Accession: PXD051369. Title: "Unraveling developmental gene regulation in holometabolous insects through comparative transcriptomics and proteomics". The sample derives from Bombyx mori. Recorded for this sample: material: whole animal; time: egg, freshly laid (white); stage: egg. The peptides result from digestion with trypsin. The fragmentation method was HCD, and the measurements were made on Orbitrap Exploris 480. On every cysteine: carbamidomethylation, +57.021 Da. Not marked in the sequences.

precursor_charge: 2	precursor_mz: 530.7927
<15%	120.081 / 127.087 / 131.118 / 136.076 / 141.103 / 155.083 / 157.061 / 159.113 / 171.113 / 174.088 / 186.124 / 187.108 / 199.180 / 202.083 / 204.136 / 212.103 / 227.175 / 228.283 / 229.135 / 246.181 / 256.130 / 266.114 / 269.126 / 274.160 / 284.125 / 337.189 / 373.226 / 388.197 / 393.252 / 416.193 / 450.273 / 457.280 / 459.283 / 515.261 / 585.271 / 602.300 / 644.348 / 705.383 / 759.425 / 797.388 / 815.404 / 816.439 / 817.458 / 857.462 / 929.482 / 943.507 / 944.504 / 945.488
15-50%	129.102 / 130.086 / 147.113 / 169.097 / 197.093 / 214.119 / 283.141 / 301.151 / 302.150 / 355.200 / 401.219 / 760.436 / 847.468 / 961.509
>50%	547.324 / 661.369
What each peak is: 547.324 -> y_5+, 661.369 -> y_6+, 847.468 -> y_8+, 214.119 -> b_2+, 147.113 -> y_1+, 169.097 -> internal SV-H2O, 197.093 -> b_2-NH3+, 961.509 -> y_9+, 283.141 -> b_3-H2O+, 301.151 -> b_3+, 129.102 -> y_1-H2O+, 302.150 -> internal PGF, 401.219 -> internal PGFV, 130.086 -> y_1-NH3+, 760.436 -> y_7+, 186.124 -> a_2+, 246.181 -> y_2+, 212.103 -> internal NP, 120.081 -> imm(F), 416.193 -> internal NPGF, 202.083 -> internal NS, 450.273 -> y_4+, 393.252 -> y_3+, 159.113 -> internal SV-CO, 127.087 -> internal PG-CO, 284.125 -> b_3-NH3+, 174.088 -> internal NS-CO, 797.388 -> b_8-H2O+, 815.404 -> b_8+, 155.083 -> internal PG, 269.126 -> internal NPG, 943.507 -> y_9-H2O+, 187.108 -> internal SV
Possible identities:
  VNSVNPGFVK [very high]
Modifications: none
Formula: C48H77N13O14
Monoisotopic mass: 1059.5713 Da
Precursor error: -0.4 ppm
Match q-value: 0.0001
Source protein: Ketoreductase domain-containing protein (101736202, A0A8R1WN93)
Location: 179-188
Taxon: Bombyx mori
Measured neutral mass: 1059.571 Da
Residues whose order the peaks leave open: none